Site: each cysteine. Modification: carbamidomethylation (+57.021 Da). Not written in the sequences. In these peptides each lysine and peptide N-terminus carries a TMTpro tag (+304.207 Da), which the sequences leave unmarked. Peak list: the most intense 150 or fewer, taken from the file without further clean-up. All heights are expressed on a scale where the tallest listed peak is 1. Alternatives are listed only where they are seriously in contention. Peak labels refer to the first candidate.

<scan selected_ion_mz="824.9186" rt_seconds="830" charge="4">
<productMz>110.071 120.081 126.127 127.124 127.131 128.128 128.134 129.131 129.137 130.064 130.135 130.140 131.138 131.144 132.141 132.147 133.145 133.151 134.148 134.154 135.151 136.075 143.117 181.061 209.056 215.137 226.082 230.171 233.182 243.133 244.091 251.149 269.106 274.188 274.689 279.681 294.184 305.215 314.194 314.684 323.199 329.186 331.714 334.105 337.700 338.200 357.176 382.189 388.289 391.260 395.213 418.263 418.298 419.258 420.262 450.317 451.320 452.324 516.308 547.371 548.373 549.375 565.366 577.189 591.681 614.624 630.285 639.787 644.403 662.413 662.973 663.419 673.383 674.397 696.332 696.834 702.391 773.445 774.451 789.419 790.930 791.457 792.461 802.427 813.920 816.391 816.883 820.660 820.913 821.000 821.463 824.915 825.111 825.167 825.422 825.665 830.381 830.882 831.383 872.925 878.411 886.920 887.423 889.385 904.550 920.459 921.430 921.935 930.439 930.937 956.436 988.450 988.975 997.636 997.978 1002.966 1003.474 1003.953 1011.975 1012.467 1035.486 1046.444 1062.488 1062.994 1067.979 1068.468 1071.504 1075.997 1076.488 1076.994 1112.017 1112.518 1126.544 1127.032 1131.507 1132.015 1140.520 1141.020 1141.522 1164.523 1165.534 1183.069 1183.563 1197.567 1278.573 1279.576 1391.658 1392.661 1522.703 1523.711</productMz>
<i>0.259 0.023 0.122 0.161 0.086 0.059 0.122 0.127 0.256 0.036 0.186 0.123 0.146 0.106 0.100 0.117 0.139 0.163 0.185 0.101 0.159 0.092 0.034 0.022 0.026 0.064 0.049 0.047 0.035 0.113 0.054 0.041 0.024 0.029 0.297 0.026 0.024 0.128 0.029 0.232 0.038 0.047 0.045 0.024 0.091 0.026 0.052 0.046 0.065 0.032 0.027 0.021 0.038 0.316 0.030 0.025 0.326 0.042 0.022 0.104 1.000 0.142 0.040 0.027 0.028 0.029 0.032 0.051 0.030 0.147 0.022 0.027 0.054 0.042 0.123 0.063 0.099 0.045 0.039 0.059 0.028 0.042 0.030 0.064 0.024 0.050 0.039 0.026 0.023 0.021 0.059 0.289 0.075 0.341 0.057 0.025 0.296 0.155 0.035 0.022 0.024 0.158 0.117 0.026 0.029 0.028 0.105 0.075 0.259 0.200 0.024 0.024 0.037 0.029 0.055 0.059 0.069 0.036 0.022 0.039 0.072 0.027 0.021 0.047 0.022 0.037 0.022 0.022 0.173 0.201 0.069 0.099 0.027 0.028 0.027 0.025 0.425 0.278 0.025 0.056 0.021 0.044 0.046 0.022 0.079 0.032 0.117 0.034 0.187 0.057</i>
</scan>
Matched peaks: 110.071 H immonium, 126.127 reporter ion, 127.124 reporter ion, 127.131 reporter ion, 128.128 reporter ion, 128.134 reporter ion, 129.131 reporter ion, 129.137 reporter ion, 130.135 reporter ion, 130.140 reporter ion, 131.138 reporter ion, 131.144 reporter ion, 132.141 reporter ion, 132.147 reporter ion, 133.145 reporter ion, 133.151 reporter ion, 134.148 reporter ion, 134.154 reporter ion, 135.151 reporter ion, 136.075 Y immonium, 215.137 internal-LE-CO, 226.082 internal-EN-H2O, 243.133 internal-LE, 244.091 internal-EN, 251.149 internal-HI, 269.106 internal-MH, 274.689 y2^2+, 305.215 whole tag, 323.199 y3-NH3^2+, 331.714 y3^2+, 334.105 internal-SMD, 357.176 internal-ENL, 382.189 internal-LMH, 391.260 a1, 419.258 b1, 420.262 b1 13C, 451.320 y1, 452.324 y1 13C, 516.308 b2, 548.373 y2, 549.375 y2 13C, 644.403 y3-H2O, 662.413 y3, 663.419 y3 13C, 674.397 a3, 702.391 b3, 773.445 y4-H2O, 774.451 y4-H2O 13C, 789.419 b4, 791.457 y4, 792.461 y4 13C, 820.660 precursor-NH3^4+, 820.913 precursor-NH3^4+ 13C, 824.915 precursor^4+, 825.167 precursor^4+ 13C, 825.422 precursor^4+ 13C2, 830.381 b11^2+, 830.882 b11^2+ 13C, 831.383 b11^2+ 13C2, 878.411 b12-NH3^2+, 886.920 b12^2+, 887.423 b12^2+ 13C, 904.550 y5, 920.459 b5, 921.430 b13-H2O^2+, 921.935 b13-H2O^2+ 13C, 930.439 b13^2+, 930.937 b13^2+ 13C, 1002.966 b14-H2O^2+, 1003.474 b14-H2O^2+ 13C, 1011.975 b14^2+, 1035.486 b6, 1067.979 b15-NH3^2+, 1076.488 b15^2+, 1076.994 b15^2+ 13C, 1112.017 b16^2+, 1112.518 b16^2+ 13C, 1131.507 b17-H2O^2+, 1132.015 b17-H2O^2+ 13C, 1140.520 b17^2+, 1141.020 b17^2+ 13C, 1141.522 b17^2+ 13C2, 1164.523 b7, 1165.534 b7 13C, 1278.573 b8, 1279.576 b8 13C, 1391.658 b9, 1392.661 b9 13C, 1522.703 b10, 1523.711 b10 13C
Proposed peptide: NPWSMDENLMHISYEAGILENPK
Estimated probability: 99%
Calculated mass: 3295.6503 Da | Bond coverage: 22 of 22 | From protein: Argininosuccinate synthase (ASS1, P00966) | Position in protein: 177-199 | Taxon: Homo sapiens | Neutral mass: 3295.645 Da | Order taken from the database: none

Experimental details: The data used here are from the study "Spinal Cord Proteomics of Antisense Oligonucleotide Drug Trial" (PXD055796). Sample species: Homo sapiens. Conditions of this sample: run type: fraction series; material: spinal cord tissue; extract: high-pH reversed-phase peptide fraction; fraction: 86. Digestion protease: trypsin. The instrument in this experiment was Orbitrap Astral; ions were fragmented by HCD.